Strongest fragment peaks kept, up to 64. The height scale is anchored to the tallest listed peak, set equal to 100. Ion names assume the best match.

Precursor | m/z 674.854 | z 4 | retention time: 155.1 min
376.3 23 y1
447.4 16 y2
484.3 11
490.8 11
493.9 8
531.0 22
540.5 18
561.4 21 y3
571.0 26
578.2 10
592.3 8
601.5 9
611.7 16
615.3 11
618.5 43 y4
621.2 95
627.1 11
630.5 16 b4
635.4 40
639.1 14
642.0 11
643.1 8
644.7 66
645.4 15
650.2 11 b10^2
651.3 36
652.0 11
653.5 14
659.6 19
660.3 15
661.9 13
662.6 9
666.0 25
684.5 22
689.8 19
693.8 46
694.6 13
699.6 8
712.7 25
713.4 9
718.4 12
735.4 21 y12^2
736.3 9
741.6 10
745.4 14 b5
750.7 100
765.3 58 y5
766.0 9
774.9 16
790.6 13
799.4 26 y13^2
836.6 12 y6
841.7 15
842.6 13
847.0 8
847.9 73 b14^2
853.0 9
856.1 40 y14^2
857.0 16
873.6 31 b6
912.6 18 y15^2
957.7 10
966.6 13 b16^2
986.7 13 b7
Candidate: (+229.16)-GTLEDQIIQANPALEAFGNAK(+229.16) + a calcium ion in place of two protons (+37.947 Da) (site open) [probable]
Precursor neutral mass: 2695.387 Da

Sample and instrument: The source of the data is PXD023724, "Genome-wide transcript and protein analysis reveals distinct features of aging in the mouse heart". The sample is from Mus musculus. Sample details: strain: Diversity Outbred; material: heart; mixed in run: 10 mice of ages 6, 12 and 18 months, both sexes. The digesting enzyme was trypsin. Note that the data were acquired on Orbitrap Fusion with CID fragmentation. Fragment tolerance: 0.5 m/z.